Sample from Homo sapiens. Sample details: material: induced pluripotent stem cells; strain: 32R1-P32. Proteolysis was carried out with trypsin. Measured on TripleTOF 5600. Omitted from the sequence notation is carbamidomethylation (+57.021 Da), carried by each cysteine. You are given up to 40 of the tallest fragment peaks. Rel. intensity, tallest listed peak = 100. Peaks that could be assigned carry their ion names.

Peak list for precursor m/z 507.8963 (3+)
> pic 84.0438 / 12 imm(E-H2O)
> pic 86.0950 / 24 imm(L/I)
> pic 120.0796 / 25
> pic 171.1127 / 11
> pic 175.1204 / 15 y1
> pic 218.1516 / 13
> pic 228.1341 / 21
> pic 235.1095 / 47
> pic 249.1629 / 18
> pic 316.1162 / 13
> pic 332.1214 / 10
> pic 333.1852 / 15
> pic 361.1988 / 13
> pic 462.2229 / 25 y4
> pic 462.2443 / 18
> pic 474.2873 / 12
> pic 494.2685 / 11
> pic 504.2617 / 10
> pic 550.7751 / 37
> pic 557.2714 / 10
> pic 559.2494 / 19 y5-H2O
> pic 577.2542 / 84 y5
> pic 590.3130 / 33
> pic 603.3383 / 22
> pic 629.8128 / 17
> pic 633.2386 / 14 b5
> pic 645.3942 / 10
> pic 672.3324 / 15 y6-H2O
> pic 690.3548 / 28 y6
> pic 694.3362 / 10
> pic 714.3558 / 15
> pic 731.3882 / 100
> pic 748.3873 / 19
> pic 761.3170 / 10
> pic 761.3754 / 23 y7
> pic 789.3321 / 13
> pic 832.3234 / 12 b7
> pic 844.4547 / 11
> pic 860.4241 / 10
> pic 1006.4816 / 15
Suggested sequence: WMDEAQALDTADR, good
Molecular formula: C63H96N18O24S
Error: +6.9 ppm
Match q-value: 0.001
Protein match: N-alpha-acetyltransferase 15, NatA auxiliary subunit (NAA15, Q9BXJ9)
Measured neutral mass: 1520.667 Da
Order taken from the database: W1-A5, T10-D12